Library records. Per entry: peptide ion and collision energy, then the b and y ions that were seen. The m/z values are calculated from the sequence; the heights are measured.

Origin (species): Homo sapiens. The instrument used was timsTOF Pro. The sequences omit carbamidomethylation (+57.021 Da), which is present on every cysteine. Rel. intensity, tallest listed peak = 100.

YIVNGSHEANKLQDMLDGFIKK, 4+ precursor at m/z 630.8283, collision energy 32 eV
1213.596 25 b11 / 1194.619 48 y10 / 1073.042 25 y19^2 /
1066.560 29 y9 / 1016.020 41 y18^2 / 951.533 35 y8 /
943.993 65 y16^2 / 875.464 29 y15^2 / 820.493 49 y7 /
810.943 17 y14^2 / 785.386 21 b14^2 / 775.424 61 y13^2 /
771.378 18 b7 / 707.409 60 y6 / 654.355 76 y11^2 /
597.813 22 y10^2 / 592.382 100 y5 / 547.287 53 b5 /
543.254 27 b10^2 / 535.360 22 y4 / 533.784 45 y9^2 /
490.266 41 b4 / 450.714 49 b8^2 / 388.292 50 y3 /
376.223 30 b3 / 277.155 29 b2 / 275.208 92 y2

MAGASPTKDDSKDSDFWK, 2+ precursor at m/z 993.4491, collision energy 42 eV
1391.611 41 b14 / 1242.527 12 y10 / 974.425 100 b10 /
859.398 37 b9 / 797.346 43 y6 / 744.371 50 b8 /
682.320 23 y5 / 480.261 33 y3 / 418.175 57 b5 /
331.143 37 b4 / 260.106 52 b3

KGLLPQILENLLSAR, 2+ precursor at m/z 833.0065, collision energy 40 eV
1253.721 59 y11 / 915.526 17 y8 / 802.442 54 y7 /
750.487 11 b7 / 509.345 27 b5 / 412.292 100 b4 /
299.208 24 b3

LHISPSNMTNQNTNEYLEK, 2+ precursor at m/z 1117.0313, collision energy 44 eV
1138.537 39 y9 / 896.436 48 y7 / 880.435 15 b8 /
795.388 38 y6 / 681.345 40 y5 / 635.351 37 b6 /
552.303 63 y4 / 451.266 100 b4 / 389.239 24 y3 /
364.234 36 b3 / 251.150 29 b2

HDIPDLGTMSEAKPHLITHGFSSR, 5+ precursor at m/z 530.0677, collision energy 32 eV
1251.659 10 y11 / 1154.607 4 y10 / 1017.548 20 y9 /
904.464 19 y8 / 791.379 14 y7 / 748.362 10 b7 /
691.341 9 b6 / 690.381 19 y12^2 / 690.332 29 y6 /
626.333 23 y11^2 / 578.257 61 b5 / 577.807 18 y10^2 /
553.273 16 y5 / 509.277 25 y9^2 / 496.251 15 y4 /
463.230 10 b4 / 452.735 22 y8^2 / 366.177 100 b3 /
349.183 19 y3 / 345.670 44 y6^2 / 253.093 34 b2

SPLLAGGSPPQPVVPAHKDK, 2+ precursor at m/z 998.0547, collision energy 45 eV
1312.737 56 y12 / 1005.536 45 b11 / 990.573 100 y9 /
794.452 33 y7 / 695.383 77 y6 / 683.372 65 b8 /
539.319 65 b6 / 527.294 13 y4 / 482.297 67 b5 /
411.260 65 b4 / 390.235 31 y3